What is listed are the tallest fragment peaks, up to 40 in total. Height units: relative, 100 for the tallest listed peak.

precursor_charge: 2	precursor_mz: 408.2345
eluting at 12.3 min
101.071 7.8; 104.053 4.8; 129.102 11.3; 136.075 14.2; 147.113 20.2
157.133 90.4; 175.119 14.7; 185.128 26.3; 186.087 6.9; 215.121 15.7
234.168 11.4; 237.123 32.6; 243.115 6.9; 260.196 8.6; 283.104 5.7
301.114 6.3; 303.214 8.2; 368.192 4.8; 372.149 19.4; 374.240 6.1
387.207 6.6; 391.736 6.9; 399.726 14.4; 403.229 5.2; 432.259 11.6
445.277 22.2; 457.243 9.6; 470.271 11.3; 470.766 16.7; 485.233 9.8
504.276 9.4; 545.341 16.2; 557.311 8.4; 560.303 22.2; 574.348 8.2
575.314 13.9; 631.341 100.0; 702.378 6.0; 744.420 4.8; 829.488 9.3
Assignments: 147.113 y1 +K; 260.196 y2 +I; 374.240 y3 +N; 445.277 y4 +A; 560.303 y5 +D; 631.341 y6 +A; 744.420 y7 +L; 185.128 b2 +AL; 129.102 y1-H2O; 157.133 a2; 186.087 int. AN; 301.114 int. DAN; 372.149 int. ADAN
Candidate: ALADANIK (confident, 99%)
Mods: none
Chemical formula: C35H62N10O12
Matched intensity: 54%
Bonds covered: 7 of 7
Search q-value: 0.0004
Residues whose order the peaks leave open: none

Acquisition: Sample source (organism): Akkermansia muciniphila ATCC BAA-835. Experimental condition: strain: MucT (ATCC BAA-835); material: cells; medium: basal medium; treatment: vehicle control; time: 12 h. The protease here was trypsin. Spectra from Orbitrap Exploris 480, fragmentation method HCD.